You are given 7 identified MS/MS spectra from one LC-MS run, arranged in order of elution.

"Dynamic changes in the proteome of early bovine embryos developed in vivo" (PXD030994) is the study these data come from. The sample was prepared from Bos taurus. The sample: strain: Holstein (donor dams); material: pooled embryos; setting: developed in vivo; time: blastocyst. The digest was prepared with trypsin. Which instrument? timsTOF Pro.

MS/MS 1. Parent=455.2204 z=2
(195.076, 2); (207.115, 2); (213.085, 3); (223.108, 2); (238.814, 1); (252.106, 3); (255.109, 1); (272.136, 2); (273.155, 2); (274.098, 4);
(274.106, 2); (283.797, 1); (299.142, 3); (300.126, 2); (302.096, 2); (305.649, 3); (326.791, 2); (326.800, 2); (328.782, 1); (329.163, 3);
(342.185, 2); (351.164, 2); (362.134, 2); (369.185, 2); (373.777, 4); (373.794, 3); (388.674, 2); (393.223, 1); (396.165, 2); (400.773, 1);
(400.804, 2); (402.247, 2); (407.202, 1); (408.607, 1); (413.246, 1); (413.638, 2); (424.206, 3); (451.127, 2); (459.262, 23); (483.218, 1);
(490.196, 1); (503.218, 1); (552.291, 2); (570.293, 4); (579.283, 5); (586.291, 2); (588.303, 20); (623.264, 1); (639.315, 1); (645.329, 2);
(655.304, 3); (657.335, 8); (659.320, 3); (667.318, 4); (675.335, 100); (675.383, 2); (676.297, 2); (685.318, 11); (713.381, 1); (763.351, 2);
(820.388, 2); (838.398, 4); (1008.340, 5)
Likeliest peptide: AYSEGINR, very high
Identified fragments:
(195.076, 2) unassigned; (207.115, 2) unassigned; (213.085, 3) unassigned; (223.108, 2) unassigned; (238.814, 1) unassigned; (252.106, 3) unassigned; (255.109, 1) unassigned; (272.136, 2) unassigned; (273.155, 2) unassigned; (274.098, 4) internal-SEG;
(274.106, 2) unassigned; (283.797, 1) unassigned; (299.142, 3) unassigned; (300.126, 2) unassigned; (302.096, 2) unassigned; (305.649, 3) unassigned; (326.791, 2) unassigned; (326.800, 2) unassigned; (328.782, 1) unassigned; (329.163, 3) y6-H2O++;
(342.185, 2) unassigned; (351.164, 2) unassigned; (362.134, 2) unassigned; (369.185, 2) unassigned; (373.777, 4) unassigned; (373.794, 3) unassigned; (388.674, 2) unassigned; (393.223, 1) unassigned; (396.165, 2) unassigned; (400.773, 1) unassigned;
(400.804, 2) unassigned; (402.247, 2) unassigned; (407.202, 1) unassigned; (408.607, 1) unassigned; (413.246, 1) unassigned; (413.638, 2) unassigned; (424.206, 3) unassigned; (451.127, 2) unassigned; (459.262, 23) y4; (483.218, 1) unassigned;
(490.196, 1) unassigned; (503.218, 1) unassigned; (552.291, 2) unassigned; (570.293, 4) y5-H2O; (579.283, 5) unassigned; (586.291, 2) unassigned; (588.303, 20) y5; (623.264, 1) unassigned; (639.315, 1) unassigned; (645.329, 2) unassigned;
(655.304, 3) unassigned; (657.335, 8) unassigned; (659.320, 3) unassigned; (667.318, 4) unassigned; (675.335, 100) y6; (675.383, 2) unassigned; (676.297, 2) unassigned; (685.318, 11) unassigned; (713.381, 1) unassigned; (763.351, 2) unassigned;
(820.388, 2) y7-H2O; (838.398, 4) y7; (1008.340, 5) unassigned

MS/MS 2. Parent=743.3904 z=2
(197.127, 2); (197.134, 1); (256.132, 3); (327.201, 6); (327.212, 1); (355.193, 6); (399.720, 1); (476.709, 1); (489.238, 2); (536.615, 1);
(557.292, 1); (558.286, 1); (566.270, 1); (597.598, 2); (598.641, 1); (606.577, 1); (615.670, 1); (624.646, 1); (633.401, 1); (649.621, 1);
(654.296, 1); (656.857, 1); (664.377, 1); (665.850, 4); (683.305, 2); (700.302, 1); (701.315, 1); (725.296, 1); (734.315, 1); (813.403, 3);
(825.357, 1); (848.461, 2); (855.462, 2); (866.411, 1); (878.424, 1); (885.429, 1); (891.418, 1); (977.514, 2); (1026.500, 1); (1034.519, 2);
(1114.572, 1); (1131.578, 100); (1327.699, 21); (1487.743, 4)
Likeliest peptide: SAPVPGESETVIATK, high
Identified fragments:
(197.127, 2) internal-PV; (197.134, 1) unassigned; (256.132, 3) b3; (327.201, 6) a4; (327.212, 1) unassigned; (355.193, 6) b4; (399.720, 1) unassigned; (476.709, 1) unassigned; (489.238, 2) unassigned; (536.615, 1) unassigned;
(557.292, 1) y11-H2O++; (558.286, 1) unassigned; (566.270, 1) unassigned; (597.598, 2) unassigned; (598.641, 1) unassigned; (606.577, 1) unassigned; (615.670, 1) unassigned; (624.646, 1) unassigned; (633.401, 1) unassigned; (649.621, 1) unassigned;
(654.296, 1) unassigned; (656.857, 1) unassigned; (664.377, 1) unassigned; (665.850, 4) unassigned; (683.305, 2) unassigned; (700.302, 1) unassigned; (701.315, 1) unassigned; (725.296, 1) unassigned; (734.315, 1) unassigned; (813.403, 3) unassigned;
(825.357, 1) unassigned; (848.461, 2) y8; (855.462, 2) unassigned; (866.411, 1) unassigned; (878.424, 1) unassigned; (885.429, 1) unassigned; (891.418, 1) unassigned; (977.514, 2) y9; (1026.500, 1) unassigned; (1034.519, 2) y10;
(1114.572, 1) y11-NH3; (1131.578, 100) y11; (1327.699, 21) y13; (1487.743, 4) unassigned

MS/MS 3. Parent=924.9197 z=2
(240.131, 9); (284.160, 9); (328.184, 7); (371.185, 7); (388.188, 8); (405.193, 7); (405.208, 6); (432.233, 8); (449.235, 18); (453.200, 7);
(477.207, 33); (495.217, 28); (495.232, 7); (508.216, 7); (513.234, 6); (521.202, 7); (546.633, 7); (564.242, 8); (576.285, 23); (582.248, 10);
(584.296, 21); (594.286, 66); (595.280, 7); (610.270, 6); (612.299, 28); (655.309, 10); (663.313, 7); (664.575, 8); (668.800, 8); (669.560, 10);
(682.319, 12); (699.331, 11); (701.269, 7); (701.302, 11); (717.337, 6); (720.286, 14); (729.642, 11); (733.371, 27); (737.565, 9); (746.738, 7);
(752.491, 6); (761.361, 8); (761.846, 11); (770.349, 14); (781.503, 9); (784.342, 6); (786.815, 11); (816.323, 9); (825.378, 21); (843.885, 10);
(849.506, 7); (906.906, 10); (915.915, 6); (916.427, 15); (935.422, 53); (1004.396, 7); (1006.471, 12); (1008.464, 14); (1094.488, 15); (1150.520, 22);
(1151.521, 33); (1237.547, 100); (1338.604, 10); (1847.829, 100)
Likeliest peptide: YFTTVSGSASDTNIEEK, high
Identified fragments:
(240.131, 9) unassigned; (284.160, 9) unassigned; (328.184, 7) unassigned; (371.185, 7) unassigned; (388.188, 8) unassigned; (405.193, 7) y3; (405.208, 6) unassigned; (432.233, 8) unassigned; (449.235, 18) internal-FTTV; (453.200, 7) unassigned;
(477.207, 33) unassigned; (495.217, 28) b4-H2O; (495.232, 7) y9-NH3++; (508.216, 7) unassigned; (513.234, 6) b4; (521.202, 7) unassigned; (546.633, 7) unassigned; (564.242, 8) unassigned; (576.285, 23) unassigned; (582.248, 10) unassigned;
(584.296, 21) unassigned; (594.286, 66) b5-H2O; (595.280, 7) unassigned; (610.270, 6) y12-H2O++; (612.299, 28) b5; (655.309, 10) unassigned; (663.313, 7) unassigned; (664.575, 8) unassigned; (668.800, 8) y13++; (669.560, 10) unassigned;
(682.319, 12) unassigned; (699.331, 11) b6; (701.269, 7) unassigned; (701.302, 11) unassigned; (717.337, 6) unassigned; (720.286, 14) unassigned; (729.642, 11) unassigned; (733.371, 27) y6; (737.565, 9) unassigned; (746.738, 7) unassigned;
(752.491, 6) unassigned; (761.361, 8) y15-NH3++; (761.846, 11) unassigned; (770.349, 14) unassigned; (781.503, 9) unassigned; (784.342, 6) unassigned; (786.815, 11) unassigned; (816.323, 9) unassigned; (825.378, 21) b8-H2O; (843.885, 10) unassigned;
(849.506, 7) unassigned; (906.906, 10) unassigned; (915.915, 6) parent-H2O++; (916.427, 15) parent-NH3++; (935.422, 53) y8; (1004.396, 7) unassigned; (1006.471, 12) y9; (1008.464, 14) unassigned; (1094.488, 15) unassigned; (1150.520, 22) y11;
(1151.521, 33) unassigned; (1237.547, 100) y12; (1338.604, 10) unassigned; (1847.829, 100) unassigned

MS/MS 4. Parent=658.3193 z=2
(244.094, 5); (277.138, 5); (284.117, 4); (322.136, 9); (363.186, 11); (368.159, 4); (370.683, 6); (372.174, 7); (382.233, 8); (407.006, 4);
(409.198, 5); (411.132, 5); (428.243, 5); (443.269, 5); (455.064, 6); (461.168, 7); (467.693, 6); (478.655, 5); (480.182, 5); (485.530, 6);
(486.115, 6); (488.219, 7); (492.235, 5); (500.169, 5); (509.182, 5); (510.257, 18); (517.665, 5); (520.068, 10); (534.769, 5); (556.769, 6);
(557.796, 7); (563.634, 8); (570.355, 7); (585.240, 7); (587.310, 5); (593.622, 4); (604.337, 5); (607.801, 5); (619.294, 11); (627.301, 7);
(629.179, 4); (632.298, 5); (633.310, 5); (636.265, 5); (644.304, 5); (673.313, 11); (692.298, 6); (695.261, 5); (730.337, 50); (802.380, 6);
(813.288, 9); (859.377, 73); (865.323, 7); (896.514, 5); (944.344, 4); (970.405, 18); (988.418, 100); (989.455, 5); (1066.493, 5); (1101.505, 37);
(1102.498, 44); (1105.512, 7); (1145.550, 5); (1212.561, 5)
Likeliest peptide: TLLEEGYFTDK, very high
Identified fragments:
(244.094, 5) unassigned; (277.138, 5) unassigned; (284.117, 4) unassigned; (322.136, 9) unassigned; (363.186, 11) y3; (368.159, 4) internal-GYF; (370.683, 6) unassigned; (372.174, 7) internal-LEE; (382.233, 8) unassigned; (407.006, 4) unassigned;
(409.198, 5) unassigned; (411.132, 5) unassigned; (428.243, 5) unassigned; (443.269, 5) unassigned; (455.064, 6) unassigned; (461.168, 7) unassigned; (467.693, 6) unassigned; (478.655, 5) unassigned; (480.182, 5) unassigned; (485.530, 6) unassigned;
(486.115, 6) unassigned; (488.219, 7) unassigned; (492.235, 5) unassigned; (500.169, 5) unassigned; (509.182, 5) unassigned; (510.257, 18) y4; (517.665, 5) unassigned; (520.068, 10) unassigned; (534.769, 5) unassigned; (556.769, 6) unassigned;
(557.796, 7) unassigned; (563.634, 8) unassigned; (570.355, 7) unassigned; (585.240, 7) unassigned; (587.310, 5) unassigned; (593.622, 4) unassigned; (604.337, 5) unassigned; (607.801, 5) y10++; (619.294, 11) unassigned; (627.301, 7) unassigned;
(629.179, 4) unassigned; (632.298, 5) unassigned; (633.310, 5) unassigned; (636.265, 5) unassigned; (644.304, 5) unassigned; (673.313, 11) y5; (692.298, 6) unassigned; (695.261, 5) unassigned; (730.337, 50) y6; (802.380, 6) unassigned;
(813.288, 9) unassigned; (859.377, 73) y7; (865.323, 7) unassigned; (896.514, 5) unassigned; (944.344, 4) unassigned; (970.405, 18) y8-H2O; (988.418, 100) y8; (989.455, 5) unassigned; (1066.493, 5) unassigned; (1101.505, 37) y9;
(1102.498, 44) unassigned; (1105.512, 7) unassigned; (1145.550, 5) unassigned; (1212.561, 5) unassigned

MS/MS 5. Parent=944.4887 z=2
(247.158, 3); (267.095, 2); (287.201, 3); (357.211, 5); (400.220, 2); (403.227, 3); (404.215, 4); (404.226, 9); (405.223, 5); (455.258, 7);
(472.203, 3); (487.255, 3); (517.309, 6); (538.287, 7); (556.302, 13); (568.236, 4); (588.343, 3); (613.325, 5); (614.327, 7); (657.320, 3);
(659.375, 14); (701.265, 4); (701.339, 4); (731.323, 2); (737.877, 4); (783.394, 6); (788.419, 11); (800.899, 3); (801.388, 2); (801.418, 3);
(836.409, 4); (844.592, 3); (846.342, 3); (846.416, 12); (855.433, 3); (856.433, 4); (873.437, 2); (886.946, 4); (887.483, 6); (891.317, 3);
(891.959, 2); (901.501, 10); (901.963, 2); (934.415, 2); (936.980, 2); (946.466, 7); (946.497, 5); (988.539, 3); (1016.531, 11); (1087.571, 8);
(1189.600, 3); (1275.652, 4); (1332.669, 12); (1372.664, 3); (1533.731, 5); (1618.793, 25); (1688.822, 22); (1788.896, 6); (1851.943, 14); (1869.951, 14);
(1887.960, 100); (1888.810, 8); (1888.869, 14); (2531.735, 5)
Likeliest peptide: VVAQGTGSTADLEAALSAAR, very high
Identified fragments:
(247.158, 3) unassigned; (267.095, 2) unassigned; (287.201, 3) unassigned; (357.211, 5) unassigned; (400.220, 2) unassigned; (403.227, 3) unassigned; (404.215, 4) unassigned; (404.226, 9) y4; (405.223, 5) unassigned; (455.258, 7) b5;
(472.203, 3) unassigned; (487.255, 3) unassigned; (517.309, 6) y5; (538.287, 7) b6-H2O; (556.302, 13) b6; (568.236, 4) unassigned; (588.343, 3) y6; (613.325, 5) b7; (614.327, 7) unassigned; (657.320, 3) unassigned;
(659.375, 14) y7; (701.265, 4) unassigned; (701.339, 4) unassigned; (731.323, 2) unassigned; (737.877, 4) unassigned; (783.394, 6) b9-H2O; (788.419, 11) y8; (800.899, 3) y17-H2O++; (801.388, 2) y17-NH3++; (801.418, 3) b9;
(836.409, 4) y18-H2O++; (844.592, 3) unassigned; (846.342, 3) unassigned; (846.416, 12) unassigned; (855.433, 3) unassigned; (856.433, 4) unassigned; (873.437, 2) unassigned; (886.946, 4) unassigned; (887.483, 6) unassigned; (891.317, 3) unassigned;
(891.959, 2) unassigned; (901.501, 10) y9; (901.963, 2) unassigned; (934.415, 2) unassigned; (936.980, 2) unassigned; (946.466, 7) unassigned; (946.497, 5) unassigned; (988.539, 3) unassigned; (1016.531, 11) y10; (1087.571, 8) y11;
(1189.600, 3) unassigned; (1275.652, 4) y13; (1332.669, 12) y14; (1372.664, 3) unassigned; (1533.731, 5) unassigned; (1618.793, 25) y17; (1688.822, 22) unassigned; (1788.896, 6) y19; (1851.943, 14) unassigned; (1869.951, 14) unassigned;
(1887.960, 100) parent; (1888.810, 8) unassigned; (1888.869, 14) unassigned; (2531.735, 5) unassigned

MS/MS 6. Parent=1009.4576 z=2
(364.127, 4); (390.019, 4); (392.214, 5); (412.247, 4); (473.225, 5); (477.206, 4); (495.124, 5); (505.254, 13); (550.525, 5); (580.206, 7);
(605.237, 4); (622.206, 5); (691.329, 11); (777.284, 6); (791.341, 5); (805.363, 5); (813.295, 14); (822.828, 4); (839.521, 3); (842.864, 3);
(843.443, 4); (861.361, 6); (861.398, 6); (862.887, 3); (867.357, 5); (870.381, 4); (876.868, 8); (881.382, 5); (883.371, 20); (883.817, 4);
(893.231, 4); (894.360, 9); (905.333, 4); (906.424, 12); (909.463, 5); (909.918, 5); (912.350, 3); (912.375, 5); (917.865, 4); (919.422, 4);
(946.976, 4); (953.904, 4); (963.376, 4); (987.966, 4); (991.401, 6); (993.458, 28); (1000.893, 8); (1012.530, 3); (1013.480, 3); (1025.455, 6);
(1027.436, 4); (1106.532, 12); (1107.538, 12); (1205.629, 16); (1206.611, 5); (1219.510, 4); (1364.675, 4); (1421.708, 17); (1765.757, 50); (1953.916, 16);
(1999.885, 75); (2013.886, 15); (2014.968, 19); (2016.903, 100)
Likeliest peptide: SFM(ox)ESGGTVLSTNWSDVGK, high
Identified fragments:
(364.127, 4) b3-H2O; (390.019, 4) unassigned; (392.214, 5) unassigned; (412.247, 4) unassigned; (473.225, 5) unassigned; (477.206, 4) unassigned; (495.124, 5) unassigned; (505.254, 13) y5; (550.525, 5) unassigned; (580.206, 7) b5-H2O;
(605.237, 4) unassigned; (622.206, 5) unassigned; (691.329, 11) y6; (777.284, 6) unassigned; (791.341, 5) unassigned; (805.363, 5) y7; (813.295, 14) b8; (822.828, 4) unassigned; (839.521, 3) unassigned; (842.864, 3) unassigned;
(843.443, 4) unassigned; (861.361, 6) unassigned; (861.398, 6) unassigned; (862.887, 3) unassigned; (867.357, 5) unassigned; (870.381, 4) unassigned; (876.868, 8) unassigned; (881.382, 5) unassigned; (883.371, 20) unassigned; (883.817, 4) unassigned;
(893.231, 4) unassigned; (894.360, 9) b9-H2O; (905.333, 4) unassigned; (906.424, 12) y8; (909.463, 5) unassigned; (909.918, 5) unassigned; (912.350, 3) unassigned; (912.375, 5) b9; (917.865, 4) unassigned; (919.422, 4) unassigned;
(946.976, 4) unassigned; (953.904, 4) unassigned; (963.376, 4) unassigned; (987.966, 4) unassigned; (991.401, 6) unassigned; (993.458, 28) y9; (1000.893, 8) unassigned; (1012.530, 3) unassigned; (1013.480, 3) unassigned; (1025.455, 6) b10;
(1027.436, 4) unassigned; (1106.532, 12) y10; (1107.538, 12) y10 isotope; (1205.629, 16) y11; (1206.611, 5) unassigned; (1219.510, 4) unassigned; (1364.675, 4) unassigned; (1421.708, 17) unassigned; (1765.757, 50) y17-H2O; (1953.916, 16) unassigned;
(1999.885, 75) unassigned; (2013.886, 15) unassigned; (2014.968, 19) unassigned; (2016.903, 100) unassigned

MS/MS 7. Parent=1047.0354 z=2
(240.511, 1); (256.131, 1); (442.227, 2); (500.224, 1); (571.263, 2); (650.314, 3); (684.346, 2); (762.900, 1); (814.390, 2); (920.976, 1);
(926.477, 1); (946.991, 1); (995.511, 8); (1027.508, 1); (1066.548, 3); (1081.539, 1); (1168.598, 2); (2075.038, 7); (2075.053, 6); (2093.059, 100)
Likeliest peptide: EALQELELTAPELHAEATK, high
Identified fragments:
(240.511, 1) unassigned; (256.131, 1) unassigned; (442.227, 2) b4; (500.224, 1) unassigned; (571.263, 2) b5; (650.314, 3) unassigned; (684.346, 2) b6; (762.900, 1) unassigned; (814.390, 2) unassigned; (920.976, 1) unassigned;
(926.477, 1) b8; (946.991, 1) y17++; (995.511, 8) y9; (1027.508, 1) unassigned; (1066.548, 3) y10; (1081.539, 1) b10-NH3; (1168.598, 2) unassigned; (2075.038, 7) unassigned; (2075.053, 6) unassigned; (2093.059, 100) parent